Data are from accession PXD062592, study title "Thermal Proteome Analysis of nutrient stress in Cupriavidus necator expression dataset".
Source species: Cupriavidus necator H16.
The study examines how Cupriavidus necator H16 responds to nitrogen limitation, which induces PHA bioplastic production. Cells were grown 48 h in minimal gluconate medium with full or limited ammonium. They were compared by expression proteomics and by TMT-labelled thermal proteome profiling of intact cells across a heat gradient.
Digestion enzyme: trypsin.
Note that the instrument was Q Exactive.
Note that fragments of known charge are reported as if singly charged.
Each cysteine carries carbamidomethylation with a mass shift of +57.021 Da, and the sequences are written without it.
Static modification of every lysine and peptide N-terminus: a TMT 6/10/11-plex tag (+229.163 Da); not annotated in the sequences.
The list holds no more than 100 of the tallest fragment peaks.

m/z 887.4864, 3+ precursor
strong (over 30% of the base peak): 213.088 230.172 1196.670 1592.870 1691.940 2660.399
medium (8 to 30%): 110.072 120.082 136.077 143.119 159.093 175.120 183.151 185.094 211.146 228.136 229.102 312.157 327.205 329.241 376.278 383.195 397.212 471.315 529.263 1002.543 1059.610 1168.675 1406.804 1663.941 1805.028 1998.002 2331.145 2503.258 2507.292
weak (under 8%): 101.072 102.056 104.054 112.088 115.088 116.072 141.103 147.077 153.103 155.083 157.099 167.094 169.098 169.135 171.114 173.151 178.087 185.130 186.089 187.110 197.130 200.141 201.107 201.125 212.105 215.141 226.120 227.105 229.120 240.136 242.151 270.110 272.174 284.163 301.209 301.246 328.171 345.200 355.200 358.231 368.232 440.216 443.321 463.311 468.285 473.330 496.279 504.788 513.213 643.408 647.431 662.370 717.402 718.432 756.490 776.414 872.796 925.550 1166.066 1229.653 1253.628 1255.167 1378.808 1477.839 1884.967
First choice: AGIPATYVGHPLADVIPMVPDVAGA [0.99]
Chemical formula: C119[13C]4H195N28[15N]O34S | Calculated monoisotopic mass: 2659.4246 Da | Bond coverage: 12 of 24 | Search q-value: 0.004 | Protein: Lipid-A-disaccharide synthase (lpxB, Q0KA29) | Residues: 173-197 | Species: Cupriavidus necator | Neutral mass: 2659.437 Da | Order taken from the database: P4-G9, P11-L12, P17-V19, P20-A23, G24-A25
Peak labels: 1592.870 (b_14) | 1691.940 (b_15) | 230.172 (whole tag) | 1196.670 (b_10) | 110.072 (Imm-H) | 1805.028 (b_16) | 312.157 (int VPD) | 228.136 (int VAG) | 1059.610 (b_9) | 1663.941 (a_15) | 136.077 (Imm-Y) | 471.315 (b_3) | 1406.804 (b_12) | 397.212 (int PLAD) | 529.263 (y_6) | 383.195 (int PDVA) | 1168.675 (a_10) | 1477.839 (b_13) | 328.171 (int PMV) | 147.077 (y_2) | 1378.808 (a_12) | 358.231 (b_2) | 443.321 (a_3) | 301.209 (b_1) | 496.279 (int PLADV) | 104.054 (Imm-M) | 440.216 (int PDVAG)